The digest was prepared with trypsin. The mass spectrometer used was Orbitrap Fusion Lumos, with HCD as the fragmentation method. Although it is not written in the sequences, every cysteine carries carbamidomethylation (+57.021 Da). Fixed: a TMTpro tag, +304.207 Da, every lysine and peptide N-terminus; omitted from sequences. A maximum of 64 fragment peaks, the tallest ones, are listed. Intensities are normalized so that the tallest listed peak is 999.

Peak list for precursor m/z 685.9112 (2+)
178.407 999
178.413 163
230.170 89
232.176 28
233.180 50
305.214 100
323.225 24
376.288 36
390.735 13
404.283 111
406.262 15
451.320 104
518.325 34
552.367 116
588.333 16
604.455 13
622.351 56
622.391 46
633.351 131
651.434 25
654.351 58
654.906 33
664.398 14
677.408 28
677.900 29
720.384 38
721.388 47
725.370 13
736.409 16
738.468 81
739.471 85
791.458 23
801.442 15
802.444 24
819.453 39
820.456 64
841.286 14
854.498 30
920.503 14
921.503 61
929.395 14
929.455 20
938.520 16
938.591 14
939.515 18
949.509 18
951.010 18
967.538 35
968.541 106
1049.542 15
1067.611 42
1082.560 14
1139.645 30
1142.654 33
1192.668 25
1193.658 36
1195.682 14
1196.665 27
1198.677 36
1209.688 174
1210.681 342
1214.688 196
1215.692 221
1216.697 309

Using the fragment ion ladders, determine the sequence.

The precursor ion (m/z 685.9112, charge 2+) has a neutral mass of 1369.808 Da.

Series: y; read from: C-terminus; start: water plus a proton (19.018):
y1 451.320: +432.302 = K(+304.21)
y2 552.367: +101.047 = T
y3 651.434: +99.067 = V
y4 738.468: +87.034 = S
y6 967.538: +229.070 = a gap consistent with D + N
From the final y ion to the full peptide (MH+): 403.28 = V with the terminal +304.21

b series read N-terminus first; origin at a proton (1.007):
b1 404.283: +403.276 = V with the terminal +304.21
b2 518.325: +114.042 = N
b3 633.351: +115.026 = D
b4 720.384: +87.033 = S
b5 819.453: +99.069 = V
b6 920.503: +101.050 = T
Difference between MH+ less water and the last b ion: 432.30 = K(+304.21)

The spectrum is assigned to VNDSVTK, calculated mass 1369.806 Da.

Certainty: secure
Marked peaks: 305.214 whole tag, 376.288 a1, 404.283 b1, 451.320 y1, 518.325 b2, 552.367 y2, 633.351 b3, 651.434 y3, 720.384 b4, 738.468 y4, 791.458 a5, 801.442 b5-18, 819.453 b5, 920.503 b6, 967.538 y6